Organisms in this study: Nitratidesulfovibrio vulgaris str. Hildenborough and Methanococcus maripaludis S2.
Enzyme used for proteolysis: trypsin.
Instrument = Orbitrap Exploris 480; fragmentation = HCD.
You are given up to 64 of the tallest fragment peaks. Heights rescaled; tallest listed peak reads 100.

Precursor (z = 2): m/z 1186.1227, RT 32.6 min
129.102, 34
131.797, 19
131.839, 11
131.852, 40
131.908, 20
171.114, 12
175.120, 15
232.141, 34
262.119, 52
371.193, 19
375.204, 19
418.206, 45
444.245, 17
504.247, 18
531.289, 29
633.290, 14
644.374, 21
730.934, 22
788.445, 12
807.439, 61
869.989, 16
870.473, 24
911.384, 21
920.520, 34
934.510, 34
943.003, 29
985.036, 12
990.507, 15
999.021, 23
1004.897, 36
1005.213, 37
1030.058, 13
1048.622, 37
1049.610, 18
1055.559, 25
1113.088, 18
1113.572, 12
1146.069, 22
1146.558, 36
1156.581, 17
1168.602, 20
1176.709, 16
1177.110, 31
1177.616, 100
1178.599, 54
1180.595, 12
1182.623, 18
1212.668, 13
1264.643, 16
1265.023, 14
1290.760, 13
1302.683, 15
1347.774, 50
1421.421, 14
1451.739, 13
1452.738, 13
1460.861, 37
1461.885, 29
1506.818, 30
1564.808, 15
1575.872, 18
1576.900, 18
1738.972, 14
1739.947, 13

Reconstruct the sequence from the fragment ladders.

Given a precursor m/z of 1186.1227 and a charge of 2+, the neutral mass equals 2370.231 Da.

y ladder, starting at 19.018 for water plus a proton, read from the C-terminus:
y1 175.120: +156.102 = R
y2 232.141: +57.021 = G
y 418.206: +186.065 = a gap, perhaps W, or A + D, or E + G
y 531.289: +113.083 = L/I
y 644.374: +113.085 = L/I
y 807.439: +163.065 = Y
y 920.520: +113.081 = L/I
y 1048.622: +128.102 = K
y 1176.709: +128.087 = K
y 1290.760: +114.051 = N
y 1347.774: +57.014 = G
y 1460.861: +113.087 = L/I
y 1575.872: +115.011 = D
Mass difference, last y ion to MH+: 795.37 = an unassigned stretch

b series, read from the N-terminus, beginning at a proton (1.007):
b2 262.119: +261.112 = a gap, perhaps F + N
b3 375.204: +113.085 = L/I
b4 504.247: +129.043 = E
b5 633.290: +129.043 = E
b7 911.384: +278.094 = a gap, perhaps D + Y, or F + M, or M + M(+15.99)
b 1451.739: +540.355 = an unassigned stretch
b 1564.808: +113.069 = L/I

The complement of y 1575.872 lies 163.08 from b 633.290: Y

Result: {261.112}LEEYDLGNKKLYLL{186.065}GR, incomplete where a mass is shown. Read L as L or I.

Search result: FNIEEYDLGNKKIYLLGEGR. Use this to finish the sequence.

FN accounts for the 261.112 gap (calc. 261.111).
GE accounts for the 186.065 gap (calc. 186.064).
Calculated mass 2370.222 Da; observed 2370.231 Da.

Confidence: confident, 99%
Peak identities:
int LG	171.11
y1	175.12
y2	232.14
b2	262.12
b3	375.20
y4	418.21
b4	504.25
y5	531.29
b5	633.29
y6	644.37
y13++	730.93
y14++	788.45
y7	807.44
y15++	869.99
b7	911.38
y8	920.52
y16++	934.51
y17-NH3++	990.51
y17++	999.02
y9	1048.62
y18++	1055.56
y10	1176.71
precursor-H2O++	1177.11
precursor-NH3++	1177.62
y11	1290.76
y12	1347.77
b12	1451.74
b12 M+1	1452.74
y13	1460.86
b13	1564.81
y14	1575.87
y15	1738.97